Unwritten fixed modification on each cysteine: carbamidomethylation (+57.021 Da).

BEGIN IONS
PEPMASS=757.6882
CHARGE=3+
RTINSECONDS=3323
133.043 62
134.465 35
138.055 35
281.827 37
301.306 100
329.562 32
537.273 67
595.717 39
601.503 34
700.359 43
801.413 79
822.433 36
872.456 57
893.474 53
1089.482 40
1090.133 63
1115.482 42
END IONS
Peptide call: RLVSTEDACGCEATLAFQDK
Reliability: highly likely
Modified residues: only the fixed ones; Calculated mass: 2270.0307 Da; Bond coverage: 6 of 19; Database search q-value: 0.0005; Precursor neutral mass: 2270.043 Da
Peaks accounted for:
801.41	b7+
537.27	y4+
133.04	imm. C(cam)
872.46	b8+
893.47	y8+
1089.48	b10+
822.43	y7+

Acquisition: Source species: Homo sapiens. Sample conditions: material: articular cartilage; clinical group: normal (Collins grade 0-1); treatment: no treatment; time: 21 days culture; medium: low-glucose phenol red-free DMEM. The peptides result from digestion with trypsin. Spectra were acquired by HCD fragmentation; the instrument was Q Exactive HF-X.